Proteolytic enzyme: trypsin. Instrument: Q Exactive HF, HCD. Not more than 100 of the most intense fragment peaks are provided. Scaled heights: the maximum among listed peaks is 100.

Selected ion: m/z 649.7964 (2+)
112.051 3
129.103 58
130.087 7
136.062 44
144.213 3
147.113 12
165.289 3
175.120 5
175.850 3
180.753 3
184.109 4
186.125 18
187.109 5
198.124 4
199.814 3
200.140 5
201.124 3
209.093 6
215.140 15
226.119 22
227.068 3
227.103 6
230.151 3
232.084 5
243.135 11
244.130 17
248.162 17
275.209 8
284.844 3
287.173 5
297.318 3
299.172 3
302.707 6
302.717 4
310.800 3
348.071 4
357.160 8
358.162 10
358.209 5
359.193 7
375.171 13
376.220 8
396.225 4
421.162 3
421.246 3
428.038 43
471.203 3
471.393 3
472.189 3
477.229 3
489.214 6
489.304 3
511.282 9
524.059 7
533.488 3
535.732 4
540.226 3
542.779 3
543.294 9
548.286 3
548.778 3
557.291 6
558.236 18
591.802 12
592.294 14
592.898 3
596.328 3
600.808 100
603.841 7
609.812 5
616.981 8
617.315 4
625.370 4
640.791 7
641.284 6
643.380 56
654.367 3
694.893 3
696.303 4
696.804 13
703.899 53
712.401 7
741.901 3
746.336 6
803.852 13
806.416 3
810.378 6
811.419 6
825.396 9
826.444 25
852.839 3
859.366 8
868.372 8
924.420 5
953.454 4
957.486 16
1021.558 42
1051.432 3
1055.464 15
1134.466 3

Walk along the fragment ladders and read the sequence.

Precursor (2+) at m/z 649.7964: neutral mass 1297.578 Da.

y ions read from the C-terminal end; the starting point is water plus a proton (19.018):
y1 147.113: +128.095 = K
y2 248.162: +101.049 = T
y3 376.220: +128.058 = Q
y4 489.304: +113.084 = L/I
y6 643.380: +154.076 = a gap that may be G + P (this step gives no order)
y7 810.378: +166.998 = S(+79.97)
y8 924.420: +114.042 = N
y9 1055.464: +131.044 = M
What is left from the last y ion to MH+: 243.12 = a gap that may be D + K, or R + S (this step gives no order)

Starting from a proton (1.007), the b series reads from the N-terminus:
b2 244.130: +243.123 = a gap that may be D + K, or R + S (this step gives no order)
b3 375.171: +131.041 = M
b4 489.214: +114.043 = N
b ion 1051.432: +562.218 = an unread stretch
From: last b ion; to: whole peptide (MH+ - H2O); difference: 229.14 = a gap that may be K + T (this step gives no order)

What the steps support is <243.123>MNS[+79.9663]<154.076>LQTK; they leave the rest open. L is written for L/I.

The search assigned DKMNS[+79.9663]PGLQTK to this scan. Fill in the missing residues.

DK accounts for the 243.123 gap (calc. 243.122).
PG accounts for the 154.076 gap (calc. 154.074).
Calculated mass 1297.574 Da; observed 1297.578 Da.

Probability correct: 0.99
Fragment annotation:
129.103: y1-H2O
130.087: y1-NH3
147.113: y1
226.119: b2-H2O
227.103: b2-NH3
230.151: y2-H2O
244.130: b2
248.162: y2
299.172: GLQ internal
357.160: b3-H2O
358.209: y3-H2O
359.193: y3-NH3
375.171: b3
376.220: y3
396.225: PGLQ internal
471.203: b4-H2O
472.189: b4-NH3
477.229: b9-H3PO4++
489.214: b4
489.304: y4
543.294: y10-H3PO4++
558.236: b5-H3PO4
600.808: precursor-H3PO4++
625.370: y6-H2O
640.791: precursor-H2O++
641.284: precursor-NH3++
643.380: y6
712.401: y7-H3PO4
810.378: y7
825.396: b8-H3PO4
826.444: y8-H3PO4
924.420: y8
953.454: b9-H3PO4
957.486: y9-H3PO4
1051.432: b9
1055.464: y9
1134.466: b10-H2O